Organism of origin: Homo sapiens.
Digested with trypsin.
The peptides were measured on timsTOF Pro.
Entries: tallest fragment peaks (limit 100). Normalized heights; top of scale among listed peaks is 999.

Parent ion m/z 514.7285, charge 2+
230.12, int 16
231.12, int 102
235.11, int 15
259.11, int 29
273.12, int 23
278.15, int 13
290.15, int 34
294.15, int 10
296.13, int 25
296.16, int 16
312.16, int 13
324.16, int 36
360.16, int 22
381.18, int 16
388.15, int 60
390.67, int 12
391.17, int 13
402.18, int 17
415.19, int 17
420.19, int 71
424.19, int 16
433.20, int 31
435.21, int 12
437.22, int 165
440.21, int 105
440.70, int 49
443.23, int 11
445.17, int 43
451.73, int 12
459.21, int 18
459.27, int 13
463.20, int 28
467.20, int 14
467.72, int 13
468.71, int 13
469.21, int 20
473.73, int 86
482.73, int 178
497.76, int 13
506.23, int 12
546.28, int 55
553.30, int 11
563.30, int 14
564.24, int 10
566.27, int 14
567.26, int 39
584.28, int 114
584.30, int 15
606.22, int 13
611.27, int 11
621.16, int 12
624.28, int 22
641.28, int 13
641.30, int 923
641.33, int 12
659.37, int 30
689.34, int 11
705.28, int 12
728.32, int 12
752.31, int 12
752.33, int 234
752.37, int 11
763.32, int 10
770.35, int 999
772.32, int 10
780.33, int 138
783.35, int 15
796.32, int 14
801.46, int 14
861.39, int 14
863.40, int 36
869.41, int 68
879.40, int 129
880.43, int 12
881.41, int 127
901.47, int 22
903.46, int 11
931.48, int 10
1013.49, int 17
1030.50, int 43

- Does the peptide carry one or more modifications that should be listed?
  Yes. Present: formylation on the N-terminus.

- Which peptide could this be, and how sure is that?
  (+27.99)-MVEGFFDR
ID confidence: 90%
Not ruled out: none in contention

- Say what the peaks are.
  a2 at 231.12, b2 at 259.11, y2-NH3 at 273.12, y2 at 290.15, a3 at 360.16, b3 at 388.15, y3-NH3 at 420.19, y7^2 at 435.21, y3 at 437.22, b4 at 445.17, y4-H2O at 566.27, y4-NH3 at 567.26, y4 at 584.28, y5-NH3 at 624.28, y5 at 641.30, y6-H2O at 752.33, y6 at 770.35, y7 at 869.41

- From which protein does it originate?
  Glutamate dehydrogenase 2, mitochondrial (GLUD2, P49448), residues 69 to 76 (other genes whose proteins hold it: 1).

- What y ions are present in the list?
  y2, y3, y4, y5, y6 and y7.

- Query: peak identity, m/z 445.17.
  The peak at m/z 445.17 belongs to b4, i.e. the first 4 residues (MVEG), charge 1+.